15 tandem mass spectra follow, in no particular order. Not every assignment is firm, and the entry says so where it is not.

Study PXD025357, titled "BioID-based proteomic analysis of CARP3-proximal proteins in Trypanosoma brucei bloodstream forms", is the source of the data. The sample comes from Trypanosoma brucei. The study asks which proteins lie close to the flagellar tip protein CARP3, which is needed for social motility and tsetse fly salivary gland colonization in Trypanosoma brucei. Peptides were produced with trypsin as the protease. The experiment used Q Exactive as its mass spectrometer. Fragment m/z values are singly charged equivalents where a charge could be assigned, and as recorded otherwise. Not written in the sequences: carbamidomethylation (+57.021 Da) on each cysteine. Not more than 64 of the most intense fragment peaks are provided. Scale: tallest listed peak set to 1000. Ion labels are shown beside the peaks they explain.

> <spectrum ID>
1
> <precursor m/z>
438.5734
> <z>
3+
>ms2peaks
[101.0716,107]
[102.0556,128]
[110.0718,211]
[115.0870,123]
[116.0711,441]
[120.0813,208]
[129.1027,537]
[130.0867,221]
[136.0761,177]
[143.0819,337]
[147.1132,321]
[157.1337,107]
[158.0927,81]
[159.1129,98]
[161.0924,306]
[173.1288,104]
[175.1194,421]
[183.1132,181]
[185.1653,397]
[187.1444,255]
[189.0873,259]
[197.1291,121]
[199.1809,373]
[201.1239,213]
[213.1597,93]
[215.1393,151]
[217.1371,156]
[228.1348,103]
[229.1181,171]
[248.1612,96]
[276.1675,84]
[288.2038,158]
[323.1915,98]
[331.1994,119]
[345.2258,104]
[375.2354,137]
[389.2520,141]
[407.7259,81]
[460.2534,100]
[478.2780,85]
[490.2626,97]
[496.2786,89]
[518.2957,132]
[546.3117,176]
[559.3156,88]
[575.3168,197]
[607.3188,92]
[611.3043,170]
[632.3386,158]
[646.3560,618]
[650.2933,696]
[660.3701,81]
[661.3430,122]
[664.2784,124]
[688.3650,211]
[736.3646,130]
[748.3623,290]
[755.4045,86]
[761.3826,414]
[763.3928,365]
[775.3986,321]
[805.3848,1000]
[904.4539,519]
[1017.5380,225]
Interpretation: no reliable match

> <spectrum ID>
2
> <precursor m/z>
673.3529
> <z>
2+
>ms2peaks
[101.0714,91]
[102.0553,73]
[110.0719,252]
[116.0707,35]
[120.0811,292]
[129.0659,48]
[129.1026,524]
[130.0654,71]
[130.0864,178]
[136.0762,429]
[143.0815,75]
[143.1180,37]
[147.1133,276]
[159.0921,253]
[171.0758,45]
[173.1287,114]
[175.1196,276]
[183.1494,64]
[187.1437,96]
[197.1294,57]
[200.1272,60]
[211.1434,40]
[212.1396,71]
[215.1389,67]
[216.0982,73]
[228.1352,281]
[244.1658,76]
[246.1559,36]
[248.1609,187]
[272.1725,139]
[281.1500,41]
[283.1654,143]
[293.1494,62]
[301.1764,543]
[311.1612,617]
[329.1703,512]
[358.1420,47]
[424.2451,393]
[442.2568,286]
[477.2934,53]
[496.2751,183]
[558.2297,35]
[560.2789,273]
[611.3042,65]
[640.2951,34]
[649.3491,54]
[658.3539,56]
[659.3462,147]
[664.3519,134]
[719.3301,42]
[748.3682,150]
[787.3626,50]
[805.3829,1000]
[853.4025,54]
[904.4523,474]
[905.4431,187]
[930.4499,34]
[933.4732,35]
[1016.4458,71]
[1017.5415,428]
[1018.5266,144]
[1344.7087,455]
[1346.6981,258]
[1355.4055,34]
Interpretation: unassigned

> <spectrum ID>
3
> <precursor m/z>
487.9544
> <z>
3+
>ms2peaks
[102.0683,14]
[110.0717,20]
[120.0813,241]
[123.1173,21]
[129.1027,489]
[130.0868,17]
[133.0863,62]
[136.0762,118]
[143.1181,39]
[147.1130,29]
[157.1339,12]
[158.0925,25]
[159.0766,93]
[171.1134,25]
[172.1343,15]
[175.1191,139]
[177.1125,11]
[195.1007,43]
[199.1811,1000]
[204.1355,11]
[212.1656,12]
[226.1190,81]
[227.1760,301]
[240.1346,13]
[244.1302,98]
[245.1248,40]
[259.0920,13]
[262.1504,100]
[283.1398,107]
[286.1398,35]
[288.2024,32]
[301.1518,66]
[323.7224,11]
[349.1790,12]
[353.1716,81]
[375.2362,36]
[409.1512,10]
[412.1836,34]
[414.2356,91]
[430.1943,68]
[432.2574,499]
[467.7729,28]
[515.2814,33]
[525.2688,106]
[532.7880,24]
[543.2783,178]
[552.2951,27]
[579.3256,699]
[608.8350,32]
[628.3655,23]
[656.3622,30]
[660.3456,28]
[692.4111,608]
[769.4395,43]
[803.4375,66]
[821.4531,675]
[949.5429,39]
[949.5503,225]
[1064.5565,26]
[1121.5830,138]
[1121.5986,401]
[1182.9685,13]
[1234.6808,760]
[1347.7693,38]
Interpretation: unknown

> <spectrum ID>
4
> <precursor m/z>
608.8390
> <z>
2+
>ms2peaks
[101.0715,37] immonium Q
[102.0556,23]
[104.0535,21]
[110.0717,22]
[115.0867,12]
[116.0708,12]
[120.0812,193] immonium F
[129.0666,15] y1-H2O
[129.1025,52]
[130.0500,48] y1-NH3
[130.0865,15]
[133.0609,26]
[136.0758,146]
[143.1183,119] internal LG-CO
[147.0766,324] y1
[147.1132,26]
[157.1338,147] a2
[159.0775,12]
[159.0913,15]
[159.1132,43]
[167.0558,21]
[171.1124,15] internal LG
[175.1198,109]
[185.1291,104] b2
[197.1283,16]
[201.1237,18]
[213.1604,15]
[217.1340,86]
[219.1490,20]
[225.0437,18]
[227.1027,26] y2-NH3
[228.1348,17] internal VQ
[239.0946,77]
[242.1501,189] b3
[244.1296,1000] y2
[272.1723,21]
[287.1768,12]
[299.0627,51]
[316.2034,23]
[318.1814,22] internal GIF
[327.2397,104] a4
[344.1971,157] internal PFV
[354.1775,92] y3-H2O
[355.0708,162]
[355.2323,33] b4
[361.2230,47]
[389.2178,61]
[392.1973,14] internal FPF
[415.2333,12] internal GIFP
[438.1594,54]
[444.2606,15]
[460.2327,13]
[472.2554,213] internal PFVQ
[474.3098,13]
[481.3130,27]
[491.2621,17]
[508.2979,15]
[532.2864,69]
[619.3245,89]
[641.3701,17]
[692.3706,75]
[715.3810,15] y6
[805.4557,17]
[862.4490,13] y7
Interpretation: ALGIFPFVQPQ [0.70]

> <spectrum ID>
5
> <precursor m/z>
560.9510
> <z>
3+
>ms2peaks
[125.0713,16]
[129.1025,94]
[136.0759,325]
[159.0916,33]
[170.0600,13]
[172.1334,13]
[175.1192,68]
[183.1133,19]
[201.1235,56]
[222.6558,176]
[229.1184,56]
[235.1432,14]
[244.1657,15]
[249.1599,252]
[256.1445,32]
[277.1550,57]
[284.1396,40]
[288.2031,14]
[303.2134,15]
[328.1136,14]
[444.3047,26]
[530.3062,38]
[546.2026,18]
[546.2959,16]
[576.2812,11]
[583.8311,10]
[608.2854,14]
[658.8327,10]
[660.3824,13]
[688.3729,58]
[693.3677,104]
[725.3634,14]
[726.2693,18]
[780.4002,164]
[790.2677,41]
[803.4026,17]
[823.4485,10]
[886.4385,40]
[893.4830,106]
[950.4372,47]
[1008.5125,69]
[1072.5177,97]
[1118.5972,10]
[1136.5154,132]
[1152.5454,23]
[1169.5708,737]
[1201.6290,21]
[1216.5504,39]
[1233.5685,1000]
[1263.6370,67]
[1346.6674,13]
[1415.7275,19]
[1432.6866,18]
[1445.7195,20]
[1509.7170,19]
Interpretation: no peptide assigned

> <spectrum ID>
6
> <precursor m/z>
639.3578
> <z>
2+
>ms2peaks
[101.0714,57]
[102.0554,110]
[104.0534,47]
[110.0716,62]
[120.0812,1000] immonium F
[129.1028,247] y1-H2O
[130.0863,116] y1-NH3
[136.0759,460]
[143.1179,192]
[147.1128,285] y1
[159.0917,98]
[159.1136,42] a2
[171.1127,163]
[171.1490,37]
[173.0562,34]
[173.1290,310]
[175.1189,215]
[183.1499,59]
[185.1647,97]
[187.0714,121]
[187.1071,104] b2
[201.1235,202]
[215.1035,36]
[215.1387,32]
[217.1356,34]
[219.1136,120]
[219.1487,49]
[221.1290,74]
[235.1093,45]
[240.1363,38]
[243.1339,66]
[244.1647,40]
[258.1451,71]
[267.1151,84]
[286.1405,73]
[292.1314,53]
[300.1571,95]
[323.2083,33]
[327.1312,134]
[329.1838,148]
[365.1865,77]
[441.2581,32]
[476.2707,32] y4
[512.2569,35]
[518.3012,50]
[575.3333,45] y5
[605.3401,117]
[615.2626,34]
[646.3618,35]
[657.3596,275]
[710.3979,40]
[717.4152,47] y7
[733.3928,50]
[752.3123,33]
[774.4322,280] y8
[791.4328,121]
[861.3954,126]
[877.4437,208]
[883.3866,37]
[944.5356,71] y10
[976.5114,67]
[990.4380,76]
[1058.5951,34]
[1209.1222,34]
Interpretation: VSFGLGAAVTDLK [0.90]
Mods: none

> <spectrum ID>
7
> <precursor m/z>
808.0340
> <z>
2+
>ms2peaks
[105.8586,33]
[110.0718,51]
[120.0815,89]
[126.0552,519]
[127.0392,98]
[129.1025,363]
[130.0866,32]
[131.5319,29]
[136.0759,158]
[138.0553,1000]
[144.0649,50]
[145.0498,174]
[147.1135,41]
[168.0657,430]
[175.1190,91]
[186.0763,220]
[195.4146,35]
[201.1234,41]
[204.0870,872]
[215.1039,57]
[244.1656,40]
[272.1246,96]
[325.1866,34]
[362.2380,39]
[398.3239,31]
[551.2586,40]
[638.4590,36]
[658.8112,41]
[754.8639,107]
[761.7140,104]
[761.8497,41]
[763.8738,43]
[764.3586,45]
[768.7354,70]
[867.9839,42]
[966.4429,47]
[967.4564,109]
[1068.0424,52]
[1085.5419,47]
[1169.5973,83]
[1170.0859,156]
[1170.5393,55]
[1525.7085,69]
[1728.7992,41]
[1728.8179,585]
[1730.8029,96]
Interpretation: no confident match

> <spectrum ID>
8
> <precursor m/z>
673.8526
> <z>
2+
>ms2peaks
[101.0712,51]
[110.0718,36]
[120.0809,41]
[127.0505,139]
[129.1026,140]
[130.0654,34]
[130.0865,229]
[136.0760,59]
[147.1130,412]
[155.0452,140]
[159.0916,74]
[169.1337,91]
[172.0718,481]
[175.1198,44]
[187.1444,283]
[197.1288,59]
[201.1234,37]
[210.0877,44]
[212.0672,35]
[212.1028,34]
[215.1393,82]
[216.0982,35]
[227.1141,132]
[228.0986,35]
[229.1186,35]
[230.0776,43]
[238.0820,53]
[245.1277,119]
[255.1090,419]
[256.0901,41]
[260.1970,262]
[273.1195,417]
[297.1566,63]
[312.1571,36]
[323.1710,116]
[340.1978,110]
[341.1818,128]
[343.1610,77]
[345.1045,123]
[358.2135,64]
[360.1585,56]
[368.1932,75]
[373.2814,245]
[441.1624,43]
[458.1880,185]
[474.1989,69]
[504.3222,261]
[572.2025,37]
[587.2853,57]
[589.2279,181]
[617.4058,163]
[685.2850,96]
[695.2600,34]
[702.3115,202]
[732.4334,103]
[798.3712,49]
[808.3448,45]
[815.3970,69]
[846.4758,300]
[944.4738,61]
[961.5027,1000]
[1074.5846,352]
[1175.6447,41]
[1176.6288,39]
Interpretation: unassigned

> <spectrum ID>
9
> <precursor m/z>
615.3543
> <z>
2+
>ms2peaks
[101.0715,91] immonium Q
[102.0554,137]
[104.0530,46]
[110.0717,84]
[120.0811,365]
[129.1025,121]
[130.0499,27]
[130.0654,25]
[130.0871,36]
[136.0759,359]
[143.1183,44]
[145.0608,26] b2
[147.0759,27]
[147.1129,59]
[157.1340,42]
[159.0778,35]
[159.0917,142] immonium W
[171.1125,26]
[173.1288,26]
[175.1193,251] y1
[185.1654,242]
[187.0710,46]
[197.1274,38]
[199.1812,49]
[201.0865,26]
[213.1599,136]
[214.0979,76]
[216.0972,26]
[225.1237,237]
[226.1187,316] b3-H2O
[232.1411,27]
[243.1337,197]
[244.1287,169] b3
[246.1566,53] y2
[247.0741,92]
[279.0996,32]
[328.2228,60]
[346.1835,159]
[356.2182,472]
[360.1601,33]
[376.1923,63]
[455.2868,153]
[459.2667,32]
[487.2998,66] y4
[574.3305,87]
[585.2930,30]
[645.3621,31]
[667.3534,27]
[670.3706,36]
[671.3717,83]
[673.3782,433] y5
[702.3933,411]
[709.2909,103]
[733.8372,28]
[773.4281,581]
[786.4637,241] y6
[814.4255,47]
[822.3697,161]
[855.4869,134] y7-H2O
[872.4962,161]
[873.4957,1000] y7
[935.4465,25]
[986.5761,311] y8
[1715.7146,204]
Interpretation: GSVLSLWQLAR [0.99]
Mods: none

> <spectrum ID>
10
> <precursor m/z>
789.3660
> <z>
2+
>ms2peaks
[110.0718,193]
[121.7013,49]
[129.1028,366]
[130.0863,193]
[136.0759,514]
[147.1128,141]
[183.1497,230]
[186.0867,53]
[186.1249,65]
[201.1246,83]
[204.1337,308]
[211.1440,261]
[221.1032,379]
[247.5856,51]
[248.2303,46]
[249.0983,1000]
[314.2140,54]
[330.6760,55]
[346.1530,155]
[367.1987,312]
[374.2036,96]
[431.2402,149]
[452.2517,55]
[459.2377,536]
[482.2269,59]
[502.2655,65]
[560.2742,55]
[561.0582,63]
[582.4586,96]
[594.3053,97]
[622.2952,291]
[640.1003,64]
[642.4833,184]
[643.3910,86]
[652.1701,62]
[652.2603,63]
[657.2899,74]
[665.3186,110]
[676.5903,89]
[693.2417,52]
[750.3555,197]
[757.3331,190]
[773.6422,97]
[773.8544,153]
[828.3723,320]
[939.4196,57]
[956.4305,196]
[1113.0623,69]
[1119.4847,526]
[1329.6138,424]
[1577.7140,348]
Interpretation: unknown

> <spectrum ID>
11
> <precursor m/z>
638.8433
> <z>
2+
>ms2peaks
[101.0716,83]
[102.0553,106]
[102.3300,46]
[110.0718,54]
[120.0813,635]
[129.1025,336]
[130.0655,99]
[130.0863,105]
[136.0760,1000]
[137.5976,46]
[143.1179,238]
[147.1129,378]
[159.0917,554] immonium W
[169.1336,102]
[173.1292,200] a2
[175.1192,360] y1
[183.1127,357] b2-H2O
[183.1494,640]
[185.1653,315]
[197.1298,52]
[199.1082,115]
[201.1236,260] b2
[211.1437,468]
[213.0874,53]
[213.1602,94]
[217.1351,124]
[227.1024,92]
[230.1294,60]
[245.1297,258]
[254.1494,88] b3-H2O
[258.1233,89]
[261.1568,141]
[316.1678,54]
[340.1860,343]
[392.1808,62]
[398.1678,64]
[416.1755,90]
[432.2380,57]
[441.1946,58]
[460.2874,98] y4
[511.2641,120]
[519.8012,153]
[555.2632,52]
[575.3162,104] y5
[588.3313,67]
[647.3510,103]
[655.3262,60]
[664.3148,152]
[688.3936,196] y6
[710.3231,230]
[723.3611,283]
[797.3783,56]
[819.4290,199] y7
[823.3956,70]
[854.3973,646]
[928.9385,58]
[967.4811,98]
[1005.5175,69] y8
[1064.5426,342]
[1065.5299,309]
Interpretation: LSAWMLDLATR [0.90]
Mods: none

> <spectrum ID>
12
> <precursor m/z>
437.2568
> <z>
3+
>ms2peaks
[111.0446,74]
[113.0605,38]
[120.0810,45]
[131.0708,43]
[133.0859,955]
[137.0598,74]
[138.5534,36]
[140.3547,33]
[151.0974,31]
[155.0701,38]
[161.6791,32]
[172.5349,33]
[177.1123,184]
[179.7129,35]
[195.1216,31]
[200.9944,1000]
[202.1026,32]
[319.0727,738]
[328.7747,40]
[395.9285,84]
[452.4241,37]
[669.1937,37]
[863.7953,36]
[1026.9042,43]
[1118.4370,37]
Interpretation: no confident match

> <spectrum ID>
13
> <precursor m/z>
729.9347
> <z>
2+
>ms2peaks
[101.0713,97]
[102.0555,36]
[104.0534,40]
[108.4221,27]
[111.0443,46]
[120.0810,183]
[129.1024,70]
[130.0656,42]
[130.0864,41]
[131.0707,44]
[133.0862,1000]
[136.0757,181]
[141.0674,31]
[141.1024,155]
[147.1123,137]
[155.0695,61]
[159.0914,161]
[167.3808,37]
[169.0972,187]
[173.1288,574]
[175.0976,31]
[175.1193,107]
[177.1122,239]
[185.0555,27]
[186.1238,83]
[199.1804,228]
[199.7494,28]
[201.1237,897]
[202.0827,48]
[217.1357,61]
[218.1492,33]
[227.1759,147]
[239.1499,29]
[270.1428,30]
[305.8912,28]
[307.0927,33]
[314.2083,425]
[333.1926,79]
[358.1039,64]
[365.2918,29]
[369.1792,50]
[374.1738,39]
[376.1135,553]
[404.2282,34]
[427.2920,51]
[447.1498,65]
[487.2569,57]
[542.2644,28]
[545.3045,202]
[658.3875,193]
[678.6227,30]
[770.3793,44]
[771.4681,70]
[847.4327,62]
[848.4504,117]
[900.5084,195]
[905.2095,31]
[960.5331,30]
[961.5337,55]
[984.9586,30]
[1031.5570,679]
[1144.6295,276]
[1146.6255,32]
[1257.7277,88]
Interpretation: no reliable match

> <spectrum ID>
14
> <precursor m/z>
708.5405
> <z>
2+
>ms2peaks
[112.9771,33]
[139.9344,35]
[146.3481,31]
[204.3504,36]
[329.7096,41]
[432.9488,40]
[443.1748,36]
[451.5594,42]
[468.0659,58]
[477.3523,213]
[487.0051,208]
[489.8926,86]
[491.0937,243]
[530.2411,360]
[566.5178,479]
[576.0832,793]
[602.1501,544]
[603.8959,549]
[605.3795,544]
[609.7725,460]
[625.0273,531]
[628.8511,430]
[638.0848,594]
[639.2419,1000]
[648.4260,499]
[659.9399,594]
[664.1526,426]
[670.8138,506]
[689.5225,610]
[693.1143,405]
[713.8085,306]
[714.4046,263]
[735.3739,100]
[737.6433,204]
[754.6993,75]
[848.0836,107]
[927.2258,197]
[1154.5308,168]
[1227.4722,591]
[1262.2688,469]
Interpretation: not identified

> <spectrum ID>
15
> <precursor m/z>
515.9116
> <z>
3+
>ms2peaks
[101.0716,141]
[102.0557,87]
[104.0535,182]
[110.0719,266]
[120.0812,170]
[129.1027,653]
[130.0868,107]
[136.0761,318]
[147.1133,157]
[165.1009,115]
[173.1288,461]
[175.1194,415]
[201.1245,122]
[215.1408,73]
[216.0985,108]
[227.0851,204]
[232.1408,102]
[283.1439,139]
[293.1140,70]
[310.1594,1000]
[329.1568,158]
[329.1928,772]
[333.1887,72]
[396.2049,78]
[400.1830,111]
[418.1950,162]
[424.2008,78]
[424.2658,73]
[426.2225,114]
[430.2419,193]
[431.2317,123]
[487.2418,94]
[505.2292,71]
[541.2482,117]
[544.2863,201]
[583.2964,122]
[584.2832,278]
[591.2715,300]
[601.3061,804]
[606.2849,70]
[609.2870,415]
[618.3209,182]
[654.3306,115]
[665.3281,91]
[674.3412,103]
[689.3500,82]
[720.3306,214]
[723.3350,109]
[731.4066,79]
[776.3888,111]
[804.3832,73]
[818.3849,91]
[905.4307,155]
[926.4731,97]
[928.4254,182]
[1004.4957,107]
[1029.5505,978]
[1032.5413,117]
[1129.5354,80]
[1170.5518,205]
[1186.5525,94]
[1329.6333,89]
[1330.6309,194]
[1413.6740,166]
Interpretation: unassigned